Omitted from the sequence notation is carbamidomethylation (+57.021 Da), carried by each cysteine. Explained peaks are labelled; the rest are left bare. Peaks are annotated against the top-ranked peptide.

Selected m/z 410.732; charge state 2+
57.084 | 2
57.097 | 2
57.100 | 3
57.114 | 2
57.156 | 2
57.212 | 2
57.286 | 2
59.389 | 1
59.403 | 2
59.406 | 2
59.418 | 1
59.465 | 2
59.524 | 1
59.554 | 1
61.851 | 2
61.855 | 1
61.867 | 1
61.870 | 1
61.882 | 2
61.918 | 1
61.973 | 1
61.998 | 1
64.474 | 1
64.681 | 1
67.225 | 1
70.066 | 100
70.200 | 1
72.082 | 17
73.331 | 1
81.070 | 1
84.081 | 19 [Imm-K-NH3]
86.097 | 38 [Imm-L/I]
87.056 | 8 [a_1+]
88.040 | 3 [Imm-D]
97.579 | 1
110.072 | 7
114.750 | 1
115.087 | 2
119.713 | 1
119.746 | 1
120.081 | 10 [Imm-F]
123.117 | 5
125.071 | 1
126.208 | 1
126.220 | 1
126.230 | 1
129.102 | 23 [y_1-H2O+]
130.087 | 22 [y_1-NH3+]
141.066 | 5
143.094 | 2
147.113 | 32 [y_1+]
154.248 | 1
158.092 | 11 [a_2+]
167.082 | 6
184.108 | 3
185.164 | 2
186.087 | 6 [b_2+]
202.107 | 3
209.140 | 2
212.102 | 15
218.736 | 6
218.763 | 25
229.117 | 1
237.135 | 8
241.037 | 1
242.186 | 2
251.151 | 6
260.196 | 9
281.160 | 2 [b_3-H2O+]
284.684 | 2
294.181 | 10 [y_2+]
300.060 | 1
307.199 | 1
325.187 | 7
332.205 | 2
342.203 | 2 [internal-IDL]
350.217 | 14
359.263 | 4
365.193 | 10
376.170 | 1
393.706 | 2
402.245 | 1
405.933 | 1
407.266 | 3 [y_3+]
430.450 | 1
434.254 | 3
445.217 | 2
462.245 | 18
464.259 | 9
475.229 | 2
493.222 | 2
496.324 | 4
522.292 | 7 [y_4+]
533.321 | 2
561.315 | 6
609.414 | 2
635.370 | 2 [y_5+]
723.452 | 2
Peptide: NAIDLFK, probability 95%
Calculated monoisotopic mass: 819.4491 Da
Share of listed intensity explained: 34%
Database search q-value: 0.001
Protein match: ALG-2 interacting protein X (ALiX, Q9VB05)
Location: 281-287
Order taken from the database: N1-A2

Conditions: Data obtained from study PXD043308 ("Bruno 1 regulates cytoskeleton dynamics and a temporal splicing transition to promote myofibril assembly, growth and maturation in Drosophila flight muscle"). The sample analysed here came from Drosophila melanogaster. The sample: material: flight muscle. Digestion enzyme: trypsin. Instrument used: Q Exactive HF. Fragmentation used: HCD.